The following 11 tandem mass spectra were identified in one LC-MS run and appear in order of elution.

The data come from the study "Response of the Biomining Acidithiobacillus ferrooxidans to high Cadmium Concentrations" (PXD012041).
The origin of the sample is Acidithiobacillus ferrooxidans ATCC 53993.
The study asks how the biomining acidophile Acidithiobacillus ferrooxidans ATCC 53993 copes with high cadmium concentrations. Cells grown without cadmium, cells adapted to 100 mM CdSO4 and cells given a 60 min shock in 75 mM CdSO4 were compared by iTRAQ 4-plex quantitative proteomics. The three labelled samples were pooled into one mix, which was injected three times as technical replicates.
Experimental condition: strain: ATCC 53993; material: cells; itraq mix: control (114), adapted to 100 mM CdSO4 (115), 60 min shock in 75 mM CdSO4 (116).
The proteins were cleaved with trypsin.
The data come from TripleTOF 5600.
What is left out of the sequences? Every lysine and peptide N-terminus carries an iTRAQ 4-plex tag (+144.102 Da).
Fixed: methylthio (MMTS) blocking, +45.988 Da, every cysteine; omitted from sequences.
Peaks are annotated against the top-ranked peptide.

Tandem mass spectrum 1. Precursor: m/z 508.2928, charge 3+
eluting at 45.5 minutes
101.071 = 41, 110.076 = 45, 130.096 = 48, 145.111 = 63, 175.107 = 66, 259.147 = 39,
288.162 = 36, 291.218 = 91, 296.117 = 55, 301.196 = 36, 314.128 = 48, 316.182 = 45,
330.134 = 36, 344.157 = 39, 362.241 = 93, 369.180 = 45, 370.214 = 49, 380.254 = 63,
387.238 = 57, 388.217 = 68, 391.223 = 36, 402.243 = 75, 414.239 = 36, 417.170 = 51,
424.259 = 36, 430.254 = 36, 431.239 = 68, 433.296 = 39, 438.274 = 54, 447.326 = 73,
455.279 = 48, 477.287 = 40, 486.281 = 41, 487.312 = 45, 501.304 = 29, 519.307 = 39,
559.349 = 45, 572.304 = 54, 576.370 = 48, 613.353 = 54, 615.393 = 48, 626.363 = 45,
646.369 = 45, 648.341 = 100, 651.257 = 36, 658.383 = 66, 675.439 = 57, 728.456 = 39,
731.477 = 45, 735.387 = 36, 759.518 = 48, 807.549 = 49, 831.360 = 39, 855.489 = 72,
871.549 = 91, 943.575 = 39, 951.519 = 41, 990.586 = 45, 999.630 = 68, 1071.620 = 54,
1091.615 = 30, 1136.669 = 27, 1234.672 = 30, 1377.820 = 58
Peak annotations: y2 = 447.326; y3 = 576.370; y4 = 675.439; y6++ = 438.274; y7 = 990.586; y8 = 1091.615; y10++ = 646.369; b5 = 648.341; b6 = 735.387; y3-NH3 = 559.349; b3-H2O = 414.239; whole tag = 145.111
Match: SVTTDSIVEKR, 0.90
Bond coverage: 8 of 10
Source protein: dTDP-glucose 4,6-dehydratase (rfbB, A0A2W1KL37)

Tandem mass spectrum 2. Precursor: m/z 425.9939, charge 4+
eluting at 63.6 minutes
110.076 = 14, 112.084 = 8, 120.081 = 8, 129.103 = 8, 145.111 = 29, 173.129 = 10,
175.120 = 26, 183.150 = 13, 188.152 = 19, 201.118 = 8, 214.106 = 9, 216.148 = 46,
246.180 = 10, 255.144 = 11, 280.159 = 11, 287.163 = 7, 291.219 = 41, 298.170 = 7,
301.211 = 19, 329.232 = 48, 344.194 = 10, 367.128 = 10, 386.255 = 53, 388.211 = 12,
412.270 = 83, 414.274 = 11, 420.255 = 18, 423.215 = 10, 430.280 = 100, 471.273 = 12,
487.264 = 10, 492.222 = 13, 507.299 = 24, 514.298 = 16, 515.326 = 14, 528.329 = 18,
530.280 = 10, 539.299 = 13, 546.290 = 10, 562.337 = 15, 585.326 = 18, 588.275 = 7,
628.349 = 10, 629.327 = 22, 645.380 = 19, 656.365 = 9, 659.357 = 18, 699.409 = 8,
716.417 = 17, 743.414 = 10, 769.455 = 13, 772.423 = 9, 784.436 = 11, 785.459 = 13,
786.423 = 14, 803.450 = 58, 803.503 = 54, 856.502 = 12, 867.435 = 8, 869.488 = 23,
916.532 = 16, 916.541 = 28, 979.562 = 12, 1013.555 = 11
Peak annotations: y1 = 175.120; y3 = 562.337; y6 = 867.435; y8++ = 539.299; y12++ = 743.414; b1 = 216.148; b2 = 329.232; b3 = 430.280; y4-CH4SO = 645.380; y5-CH4SO = 716.417; y6-CH4SO = 803.450; y7-CH4SO = 916.532; y8-CH4SO++ = 507.299; b3-H2O = 412.270; a1 = 188.152; whole tag = 145.111
Match: ALTPPPLSAM(+15.99)KDR, 0.99
Bond coverage: 7 of 12
Source protein: peptidylprolyl isomerase (DN052_05660, A0A2W1K680)

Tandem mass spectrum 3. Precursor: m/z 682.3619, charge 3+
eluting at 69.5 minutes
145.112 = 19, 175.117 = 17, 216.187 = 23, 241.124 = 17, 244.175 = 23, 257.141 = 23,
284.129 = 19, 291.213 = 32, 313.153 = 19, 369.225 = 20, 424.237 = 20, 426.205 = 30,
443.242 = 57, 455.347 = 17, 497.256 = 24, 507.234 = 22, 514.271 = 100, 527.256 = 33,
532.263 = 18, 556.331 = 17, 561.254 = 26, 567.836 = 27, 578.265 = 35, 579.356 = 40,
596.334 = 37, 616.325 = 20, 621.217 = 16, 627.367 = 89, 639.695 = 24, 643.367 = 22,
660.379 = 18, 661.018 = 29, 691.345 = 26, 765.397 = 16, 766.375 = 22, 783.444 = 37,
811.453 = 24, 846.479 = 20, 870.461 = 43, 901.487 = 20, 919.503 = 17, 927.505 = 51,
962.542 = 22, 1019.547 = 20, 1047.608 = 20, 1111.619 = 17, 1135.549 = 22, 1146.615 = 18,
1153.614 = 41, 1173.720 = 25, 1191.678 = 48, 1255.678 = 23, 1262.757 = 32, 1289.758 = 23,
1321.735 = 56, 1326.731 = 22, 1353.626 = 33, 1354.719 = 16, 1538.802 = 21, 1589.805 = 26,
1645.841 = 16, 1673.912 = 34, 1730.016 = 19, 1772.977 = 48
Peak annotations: y1 = 175.117; y5 = 507.234; y6 = 578.265; y7 = 691.345; b1 = 244.175; b9 = 1111.619; b11 = 1255.678; b12 = 1354.719; y6-CH4SO = 514.271; y6-NH3 = 561.254; y9-CH4SO = 783.444; b4-NH3 = 643.367; b6-NH3 = 811.453; a1 = 216.187
Match: VM(+15.99)LRPAPEGSGVIAGGAM(+15.99)R, 0.90
Bond coverage: 7 of 18
Source protein: Small ribosomal subunit protein uS5 (rpsE, B5ELZ6)

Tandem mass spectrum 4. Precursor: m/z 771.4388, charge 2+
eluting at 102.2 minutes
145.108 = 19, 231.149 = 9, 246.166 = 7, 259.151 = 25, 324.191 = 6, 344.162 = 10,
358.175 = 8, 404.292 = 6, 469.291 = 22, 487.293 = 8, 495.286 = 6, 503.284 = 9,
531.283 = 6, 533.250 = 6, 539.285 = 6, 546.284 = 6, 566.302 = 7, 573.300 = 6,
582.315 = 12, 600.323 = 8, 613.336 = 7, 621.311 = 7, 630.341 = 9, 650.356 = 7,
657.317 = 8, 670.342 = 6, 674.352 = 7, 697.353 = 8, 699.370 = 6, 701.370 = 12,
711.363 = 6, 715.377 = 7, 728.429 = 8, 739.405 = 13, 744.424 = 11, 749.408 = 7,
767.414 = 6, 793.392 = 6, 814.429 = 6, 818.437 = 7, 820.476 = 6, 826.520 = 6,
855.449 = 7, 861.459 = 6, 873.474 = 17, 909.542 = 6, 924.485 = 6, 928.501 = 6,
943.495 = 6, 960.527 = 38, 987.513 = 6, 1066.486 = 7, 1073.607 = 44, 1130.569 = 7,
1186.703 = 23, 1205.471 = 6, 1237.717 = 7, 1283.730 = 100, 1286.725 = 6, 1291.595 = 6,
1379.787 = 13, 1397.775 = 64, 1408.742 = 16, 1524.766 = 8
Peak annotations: y7 = 744.424; y8 = 873.474; y9 = 960.527; y10 = 1073.607; y12 = 1283.730; b1 = 259.151; b3 = 469.291; y9-NH3 = 943.495; whole tag = 145.108
Match: NPILSENLTGLAR, 0.90
Bond coverage: 5 of 12

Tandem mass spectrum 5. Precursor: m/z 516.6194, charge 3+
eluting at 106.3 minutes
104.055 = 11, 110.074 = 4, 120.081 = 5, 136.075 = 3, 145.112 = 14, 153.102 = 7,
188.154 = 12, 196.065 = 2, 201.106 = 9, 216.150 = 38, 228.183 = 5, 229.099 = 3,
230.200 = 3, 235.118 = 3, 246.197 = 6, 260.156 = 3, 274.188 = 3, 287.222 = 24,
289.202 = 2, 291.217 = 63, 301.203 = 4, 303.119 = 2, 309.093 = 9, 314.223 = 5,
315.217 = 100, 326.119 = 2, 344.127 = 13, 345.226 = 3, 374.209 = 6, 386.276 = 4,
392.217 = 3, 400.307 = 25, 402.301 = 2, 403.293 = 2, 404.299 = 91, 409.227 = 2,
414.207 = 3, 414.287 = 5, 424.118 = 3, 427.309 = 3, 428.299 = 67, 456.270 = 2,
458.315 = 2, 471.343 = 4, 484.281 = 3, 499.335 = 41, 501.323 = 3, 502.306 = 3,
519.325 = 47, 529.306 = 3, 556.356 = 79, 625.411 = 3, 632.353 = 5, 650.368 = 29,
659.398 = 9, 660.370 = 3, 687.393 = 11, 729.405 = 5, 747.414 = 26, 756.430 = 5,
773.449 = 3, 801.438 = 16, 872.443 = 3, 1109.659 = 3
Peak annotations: y1 = 291.217; y2 = 404.299; y3 = 519.325; y4 = 650.368; y5 = 747.414; y5++ = 374.209; b1 = 216.150; b2 = 315.217; b3 = 428.299; b4 = 499.335; b5 = 556.356; b6 = 687.393; b7 = 801.438; y1-NH3 = 274.188; y3-H2O = 501.323; y3-NH3 = 502.306; y4-H2O = 632.353; y5-H2O = 729.405; a1 = 188.154; a2 = 287.222; a3 = 400.307; a4 = 471.343; a6 = 659.398; a7 = 773.449; PM-CO internal = 201.106; PM internal = 229.099; PMD internal = 344.127; imm(M) = 104.055
Match: AVIAGMNPMDLK, 0.99
Bond coverage: 11 of 11
Source protein: Chaperonin GroEL (groEL, B5EN19)

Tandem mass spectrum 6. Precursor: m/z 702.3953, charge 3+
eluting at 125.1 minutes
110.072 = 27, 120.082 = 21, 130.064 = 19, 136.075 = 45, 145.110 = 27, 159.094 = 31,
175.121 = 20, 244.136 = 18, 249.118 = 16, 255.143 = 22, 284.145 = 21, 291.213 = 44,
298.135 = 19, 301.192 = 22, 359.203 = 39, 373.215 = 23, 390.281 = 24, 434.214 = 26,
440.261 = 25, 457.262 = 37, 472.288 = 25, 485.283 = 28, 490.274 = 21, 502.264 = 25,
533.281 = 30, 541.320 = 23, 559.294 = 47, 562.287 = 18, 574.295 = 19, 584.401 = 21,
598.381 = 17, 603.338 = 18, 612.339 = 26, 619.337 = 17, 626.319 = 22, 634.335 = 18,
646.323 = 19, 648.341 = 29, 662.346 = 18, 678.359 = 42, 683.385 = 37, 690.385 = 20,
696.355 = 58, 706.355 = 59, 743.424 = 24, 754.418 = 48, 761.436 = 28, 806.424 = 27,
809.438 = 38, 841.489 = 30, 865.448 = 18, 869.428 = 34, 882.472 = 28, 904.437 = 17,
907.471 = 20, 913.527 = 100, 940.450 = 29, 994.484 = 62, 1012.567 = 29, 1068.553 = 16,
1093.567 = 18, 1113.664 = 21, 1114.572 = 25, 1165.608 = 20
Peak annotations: y1 = 175.121; y8 = 806.424; y9 = 907.471; y10 = 994.484; y11 = 1093.567; b4 = 584.401; b7 = 913.527; b7++ = 457.262; whole tag = 145.110
Match: RVALVDDVVSTGSTLAAMR, 0.90
Bond coverage: 7 of 18
Source protein: Adenine phosphoribosyltransferase (DN052_05575, A0A2W1KT31)

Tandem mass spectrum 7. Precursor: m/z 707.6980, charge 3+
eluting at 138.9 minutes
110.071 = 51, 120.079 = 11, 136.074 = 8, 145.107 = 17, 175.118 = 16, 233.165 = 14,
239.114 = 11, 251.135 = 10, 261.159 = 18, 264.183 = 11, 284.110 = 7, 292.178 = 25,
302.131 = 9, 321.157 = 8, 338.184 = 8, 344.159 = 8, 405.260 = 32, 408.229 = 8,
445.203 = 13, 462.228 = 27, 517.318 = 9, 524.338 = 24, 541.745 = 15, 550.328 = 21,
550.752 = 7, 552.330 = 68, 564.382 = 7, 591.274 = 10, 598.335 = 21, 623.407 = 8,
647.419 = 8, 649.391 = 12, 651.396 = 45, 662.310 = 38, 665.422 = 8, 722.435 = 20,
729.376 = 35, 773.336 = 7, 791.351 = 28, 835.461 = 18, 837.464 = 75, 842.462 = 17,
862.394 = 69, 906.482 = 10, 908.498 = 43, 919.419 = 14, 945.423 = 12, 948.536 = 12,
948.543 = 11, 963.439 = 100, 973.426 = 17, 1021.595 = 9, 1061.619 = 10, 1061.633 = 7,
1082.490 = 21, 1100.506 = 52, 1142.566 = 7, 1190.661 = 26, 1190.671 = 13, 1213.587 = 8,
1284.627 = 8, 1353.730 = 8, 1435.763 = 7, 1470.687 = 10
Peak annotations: y1 = 175.118; y4 = 462.228; y5 = 591.274; y6 = 662.310; y7 = 791.351; y8 = 862.394; y9 = 963.439; y10 = 1100.506; y10++ = 550.752; y11 = 1213.587; y12 = 1284.627; y14 = 1470.687; b1 = 292.178; b2 = 405.260; b3 = 552.330; b4 = 651.396; b5 = 722.435; b6 = 837.464; b7 = 908.498; b8 = 1021.595; y3-NH3 = 344.159; y4-NH3 = 445.203; y7-H2O = 773.336; y9-H2O = 945.423; y10-H2O = 1082.490; y10-H2O++ = 541.745; a1 = 264.183; a3 = 524.338; a4 = 623.407; LF-CO internal = 233.165; HT internal = 239.114; LF internal = 261.159; imm(H) = 110.071; imm(F) = 120.079
Match: FLFVADAIHTAEAETGER, 0.99
Bond coverage: 15 of 17

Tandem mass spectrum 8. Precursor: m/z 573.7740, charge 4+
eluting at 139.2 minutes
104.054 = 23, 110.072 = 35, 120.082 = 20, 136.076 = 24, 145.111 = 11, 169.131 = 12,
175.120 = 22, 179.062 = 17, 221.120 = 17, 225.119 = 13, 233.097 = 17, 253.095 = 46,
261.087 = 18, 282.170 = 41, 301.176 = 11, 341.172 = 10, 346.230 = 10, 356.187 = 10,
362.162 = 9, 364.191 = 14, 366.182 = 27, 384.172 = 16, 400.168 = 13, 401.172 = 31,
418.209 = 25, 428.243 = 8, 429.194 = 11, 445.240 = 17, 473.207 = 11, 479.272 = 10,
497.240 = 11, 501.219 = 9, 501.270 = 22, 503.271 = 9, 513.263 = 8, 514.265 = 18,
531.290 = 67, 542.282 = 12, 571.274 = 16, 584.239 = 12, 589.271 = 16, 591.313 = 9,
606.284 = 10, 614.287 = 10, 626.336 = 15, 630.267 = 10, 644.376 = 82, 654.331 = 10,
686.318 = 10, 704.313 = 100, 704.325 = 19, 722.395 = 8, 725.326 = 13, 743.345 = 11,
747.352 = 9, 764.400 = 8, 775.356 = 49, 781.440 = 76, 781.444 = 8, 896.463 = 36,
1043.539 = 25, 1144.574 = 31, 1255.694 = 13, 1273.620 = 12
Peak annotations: y1 = 175.120; y3 = 418.209; y4 = 531.290; y5 = 644.376; y6 = 781.440; y7 = 896.463; y8 = 1043.539; y9 = 1144.574; y10 = 1273.620; b1 = 282.170; b2 = 445.240; b5 = 704.313; b6 = 775.356; y3-NH3 = 401.172; y4-NH3 = 514.265; y6-NH3 = 764.400; y8-H2O++ = 513.263; b4-H2O = 571.274; b5-H2O = 686.318; DH internal = 253.095; DHL internal = 366.182; imm(M) = 104.054; imm(H) = 110.072; imm(F) = 120.082; imm(Y) = 136.076; whole tag = 145.111
Match: HYGSDALMETFDHLINER, 0.99
Bond coverage: 13 of 17
Source protein: Trigger factor (tig, B7J789)

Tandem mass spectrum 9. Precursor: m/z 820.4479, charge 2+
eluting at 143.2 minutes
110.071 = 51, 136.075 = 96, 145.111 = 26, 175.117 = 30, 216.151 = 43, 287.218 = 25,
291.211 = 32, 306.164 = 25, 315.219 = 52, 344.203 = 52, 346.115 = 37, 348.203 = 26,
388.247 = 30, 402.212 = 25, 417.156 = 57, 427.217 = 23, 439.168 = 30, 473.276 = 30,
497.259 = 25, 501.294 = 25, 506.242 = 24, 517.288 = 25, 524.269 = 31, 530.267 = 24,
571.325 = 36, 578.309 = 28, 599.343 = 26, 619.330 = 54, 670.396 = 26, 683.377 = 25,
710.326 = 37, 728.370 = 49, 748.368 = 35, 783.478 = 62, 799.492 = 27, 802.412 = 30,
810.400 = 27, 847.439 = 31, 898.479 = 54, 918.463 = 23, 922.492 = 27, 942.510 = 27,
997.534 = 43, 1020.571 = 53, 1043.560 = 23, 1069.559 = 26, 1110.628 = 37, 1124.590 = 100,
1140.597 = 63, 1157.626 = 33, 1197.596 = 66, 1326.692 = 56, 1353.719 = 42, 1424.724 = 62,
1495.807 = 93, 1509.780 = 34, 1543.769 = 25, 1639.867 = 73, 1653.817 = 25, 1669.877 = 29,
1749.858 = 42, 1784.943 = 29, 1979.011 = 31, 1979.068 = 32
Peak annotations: y1 = 175.117; y2 = 306.164; y4 = 524.269; y6 = 710.326; y8 = 922.492; y9 = 1069.559; y10 = 1140.597; y11 = 1197.596; y13 = 1353.719; y14 = 1424.724; b3 = 344.203; b6 = 571.325; prec = 1639.867; whole tag = 145.111
Match: AAGVGAFLVGEAFMR, 0.99
Bond coverage: 11 of 14
Source protein: Indole-3-glycerol phosphate synthase (trpC, B5ERI2)

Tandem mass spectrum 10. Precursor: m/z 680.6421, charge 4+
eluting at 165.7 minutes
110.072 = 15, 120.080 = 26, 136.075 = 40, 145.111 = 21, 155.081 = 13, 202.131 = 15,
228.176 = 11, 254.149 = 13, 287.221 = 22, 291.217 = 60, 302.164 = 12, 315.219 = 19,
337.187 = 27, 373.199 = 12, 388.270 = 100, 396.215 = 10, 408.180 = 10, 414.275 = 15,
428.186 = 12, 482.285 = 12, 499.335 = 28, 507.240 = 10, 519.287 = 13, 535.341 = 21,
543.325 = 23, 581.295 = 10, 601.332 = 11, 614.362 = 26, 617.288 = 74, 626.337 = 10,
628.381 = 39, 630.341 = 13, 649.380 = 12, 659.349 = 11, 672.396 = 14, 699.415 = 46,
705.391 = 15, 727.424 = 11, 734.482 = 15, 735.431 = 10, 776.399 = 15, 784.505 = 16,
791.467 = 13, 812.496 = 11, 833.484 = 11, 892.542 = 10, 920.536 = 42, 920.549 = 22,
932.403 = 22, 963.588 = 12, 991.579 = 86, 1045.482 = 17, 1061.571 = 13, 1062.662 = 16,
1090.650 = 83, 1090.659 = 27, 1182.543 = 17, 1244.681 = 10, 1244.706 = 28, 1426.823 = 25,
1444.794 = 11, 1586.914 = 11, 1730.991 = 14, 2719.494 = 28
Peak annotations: y1 = 291.217; y5 = 705.391; y13 = 1730.991; b1 = 202.131; b2 = 315.219; b3 = 414.275; b4 = 543.325; b5 = 614.362; b12 = 1444.794; b16+++ = 672.396; b11-H2O++ = 649.380; a2 = 287.221; imm(F) = 120.080; whole tag = 145.111
Match: GIVEALFDGIRENLAKGEEVK, 0.90
Bond coverage: 9 of 20
Source protein: Integration host factor subunit alpha (ihfA, A0A2W1K1R2)

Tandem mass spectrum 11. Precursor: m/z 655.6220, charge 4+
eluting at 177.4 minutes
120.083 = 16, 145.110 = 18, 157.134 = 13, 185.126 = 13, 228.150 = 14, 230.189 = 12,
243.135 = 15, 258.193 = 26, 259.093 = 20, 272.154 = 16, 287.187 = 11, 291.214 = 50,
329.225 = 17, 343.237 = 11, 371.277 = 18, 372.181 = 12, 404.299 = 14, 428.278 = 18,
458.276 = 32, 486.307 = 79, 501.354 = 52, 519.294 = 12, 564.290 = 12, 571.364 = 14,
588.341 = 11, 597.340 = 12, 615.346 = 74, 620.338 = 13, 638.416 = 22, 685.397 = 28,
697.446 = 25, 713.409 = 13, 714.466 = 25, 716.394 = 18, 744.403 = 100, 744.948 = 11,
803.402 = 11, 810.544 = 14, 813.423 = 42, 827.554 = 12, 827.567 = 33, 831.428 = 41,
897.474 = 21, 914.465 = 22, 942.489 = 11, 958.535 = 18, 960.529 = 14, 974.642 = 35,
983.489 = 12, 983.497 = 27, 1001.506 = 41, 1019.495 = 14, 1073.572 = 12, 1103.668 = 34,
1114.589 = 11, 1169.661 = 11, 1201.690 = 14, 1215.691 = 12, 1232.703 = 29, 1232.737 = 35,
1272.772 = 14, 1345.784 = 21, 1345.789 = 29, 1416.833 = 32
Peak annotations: y1 = 291.214; y2 = 404.299; y3 = 501.354; y4++ = 329.225; y5 = 714.466; y6 = 827.554; y7 = 974.642; y8 = 1103.668; y9 = 1232.703; y10 = 1345.789; y11 = 1416.833; b1 = 258.193; b2 = 371.277; b3 = 486.307; b4 = 615.346; b5 = 744.403; b6 = 831.428; b8 = 1019.495; y5-NH3 = 697.446; y6-NH3 = 810.544; y9-NH3 = 1215.691; b4-H2O = 597.340; b6-H2O = 813.423; b7-H2O = 914.465; b8-H2O = 1001.506; b9-H2O = 1114.589; a5 = 716.394; LA-CO internal = 157.134; LA internal = 185.126; LE internal = 243.135; EE internal = 259.093; imm(F) = 120.083; whole tag = 145.110
Match: LLDEESTSLAALEEFIGRPIK, 0.99
Bond coverage: 18 of 20